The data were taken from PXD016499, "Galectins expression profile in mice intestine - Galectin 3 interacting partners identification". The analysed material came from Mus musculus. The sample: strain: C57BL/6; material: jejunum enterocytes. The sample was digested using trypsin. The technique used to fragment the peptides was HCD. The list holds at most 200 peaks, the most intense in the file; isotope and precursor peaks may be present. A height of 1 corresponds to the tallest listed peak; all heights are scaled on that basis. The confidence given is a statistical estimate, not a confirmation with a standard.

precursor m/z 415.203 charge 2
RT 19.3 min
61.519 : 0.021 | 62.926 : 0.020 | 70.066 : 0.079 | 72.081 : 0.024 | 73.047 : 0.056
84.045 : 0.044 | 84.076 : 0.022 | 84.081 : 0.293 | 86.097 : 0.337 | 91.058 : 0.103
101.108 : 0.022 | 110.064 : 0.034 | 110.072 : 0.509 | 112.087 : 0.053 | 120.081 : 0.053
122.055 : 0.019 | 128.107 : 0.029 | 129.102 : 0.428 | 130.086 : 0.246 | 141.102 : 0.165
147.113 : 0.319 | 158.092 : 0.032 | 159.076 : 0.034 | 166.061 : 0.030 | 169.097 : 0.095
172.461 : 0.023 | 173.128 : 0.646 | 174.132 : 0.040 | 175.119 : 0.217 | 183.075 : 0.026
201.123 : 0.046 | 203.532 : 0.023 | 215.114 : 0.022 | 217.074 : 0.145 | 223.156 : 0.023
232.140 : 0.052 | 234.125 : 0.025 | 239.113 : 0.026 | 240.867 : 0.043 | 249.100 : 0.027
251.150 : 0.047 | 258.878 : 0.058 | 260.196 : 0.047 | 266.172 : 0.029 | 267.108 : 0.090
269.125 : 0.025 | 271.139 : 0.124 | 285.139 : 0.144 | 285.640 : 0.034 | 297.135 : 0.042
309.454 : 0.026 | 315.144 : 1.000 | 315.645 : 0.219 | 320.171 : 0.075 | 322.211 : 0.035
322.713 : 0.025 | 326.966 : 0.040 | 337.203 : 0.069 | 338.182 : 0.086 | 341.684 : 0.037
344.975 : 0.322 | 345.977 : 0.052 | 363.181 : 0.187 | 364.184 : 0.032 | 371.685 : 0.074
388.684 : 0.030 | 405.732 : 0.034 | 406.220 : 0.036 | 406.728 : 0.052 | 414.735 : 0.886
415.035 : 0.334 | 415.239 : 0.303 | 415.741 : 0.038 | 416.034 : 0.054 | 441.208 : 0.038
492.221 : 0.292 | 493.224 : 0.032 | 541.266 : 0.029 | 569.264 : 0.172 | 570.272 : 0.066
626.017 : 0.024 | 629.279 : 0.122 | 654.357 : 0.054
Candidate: SLHEMGR
How sure: 99%
Lower-ranked matches: none
Modifications: none
Intensity explained: 43%
Backbone bonds with an ion: 6 of 6
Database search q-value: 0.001
Protein match: Methylthioribose-1-phosphate isomerase (Mri1, Q9CQT1)
Protein positions: 187-193
Organism: Mus musculus
Neutral mass: 828.391 Da
Labelled peaks:
* 84.05 = E-H2O immonium
* 86.10 = L/I immonium
* 110.07 = H immonium
* 112.09 = R-NH3 immonium
* 158.09 = y1-NH3
* 173.13 = a2
* 174.13 = a2+i
* 175.12 = y1
* 201.12 = b2
* 215.11 = y2-NH3
* 223.16 = LH-CO internal
* 232.14 = y2
* 239.11 = HE-CO internal
* 251.15 = LH internal
* 267.11 = HE internal
* 315.14 = y5(2+)
* 315.65 = y5(2+)+i
* 320.17 = b3-H2O
* 338.18 = b3
* 363.18 = y3
* 364.18 = y3+i
* 371.69 = y6(2+)
* 492.22 = y4
* 493.22 = y4+i
* 629.28 = y5